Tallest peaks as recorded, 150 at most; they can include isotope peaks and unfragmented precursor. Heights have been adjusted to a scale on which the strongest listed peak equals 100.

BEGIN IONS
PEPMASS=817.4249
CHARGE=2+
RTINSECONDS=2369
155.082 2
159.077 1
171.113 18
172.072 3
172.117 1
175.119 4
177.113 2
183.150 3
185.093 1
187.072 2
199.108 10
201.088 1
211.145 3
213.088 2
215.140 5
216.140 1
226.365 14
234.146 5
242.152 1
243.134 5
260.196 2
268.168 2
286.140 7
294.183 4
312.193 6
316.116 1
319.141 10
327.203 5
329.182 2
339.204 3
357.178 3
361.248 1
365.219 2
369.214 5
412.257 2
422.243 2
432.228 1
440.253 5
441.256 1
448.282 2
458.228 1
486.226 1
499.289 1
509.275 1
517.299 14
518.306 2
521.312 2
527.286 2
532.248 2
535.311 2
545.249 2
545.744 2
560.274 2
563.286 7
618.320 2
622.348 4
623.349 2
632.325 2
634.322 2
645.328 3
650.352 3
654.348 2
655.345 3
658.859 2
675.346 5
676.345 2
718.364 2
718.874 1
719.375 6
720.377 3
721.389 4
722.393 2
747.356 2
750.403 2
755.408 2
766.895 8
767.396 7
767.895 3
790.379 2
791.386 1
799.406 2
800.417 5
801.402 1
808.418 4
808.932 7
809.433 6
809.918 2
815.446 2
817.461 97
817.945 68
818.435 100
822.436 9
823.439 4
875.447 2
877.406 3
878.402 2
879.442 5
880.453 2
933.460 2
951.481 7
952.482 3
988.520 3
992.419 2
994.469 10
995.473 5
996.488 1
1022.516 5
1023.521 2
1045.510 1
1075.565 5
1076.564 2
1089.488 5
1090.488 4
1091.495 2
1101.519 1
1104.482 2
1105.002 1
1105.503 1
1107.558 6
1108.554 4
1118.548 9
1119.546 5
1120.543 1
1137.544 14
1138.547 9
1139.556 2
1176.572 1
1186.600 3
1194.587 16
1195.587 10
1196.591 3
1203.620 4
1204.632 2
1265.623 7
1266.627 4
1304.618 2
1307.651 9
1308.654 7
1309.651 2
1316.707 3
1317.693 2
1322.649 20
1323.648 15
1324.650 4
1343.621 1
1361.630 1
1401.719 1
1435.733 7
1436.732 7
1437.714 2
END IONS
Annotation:
260.20: y2
361.25: y3
448.28: y4
535.31: y5
622.35: y6
750.40: y7
879.44: y8
994.47: y9
1107.56: y10
1194.59: y11
1265.62: y12
1322.65: y13
1435.73: y14
718.36: y14(2+)
766.90: y15(2+)
199.11: b2
312.19: b3
369.21: b4
440.25: b5
527.29: b6
517.30: y5-H2O
1176.57: y11-H2O
294.18: b3-H2O
422.24: b5-H2O
509.28: b6-H2O
171.11: a2
412.26: a5
499.29: a6
808.42: precursor-H2O(2+)
242.15: internal-LGA
268.17: internal-PLG
329.18: internal-LGAS
339.20: internal-PLGA
172.12: a2+i
441.26: b5+i
518.31: y5-H2O+i
623.35: y6+i
767.40: y15(2+)+i
767.90: y15(2+)+2i
880.45: y8+i
995.47: y9+i
1108.55: y10+i
1195.59: y11+i
1196.59: y11+2i
1266.63: y12+i
1323.65: y13+i
1324.65: y13+2i
1436.73: y14+i
Plausible peptides: {"TPLGASLDEQSSSTLK": "90%"}
Mods: none
Monoisotopic mass: 1632.8206 Da
Precursor error: +8.9 ppm
Explained intensity: 30%
Bonds covered: 14 of 15
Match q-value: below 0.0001
Stretches of unproven order: L15-K16

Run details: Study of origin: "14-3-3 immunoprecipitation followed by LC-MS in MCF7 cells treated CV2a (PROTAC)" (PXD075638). The material is from Homo sapiens. Enzyme used for proteolysis: trypsin. MS2 spectra: HCD, acquired on Orbitrap Exploris 480.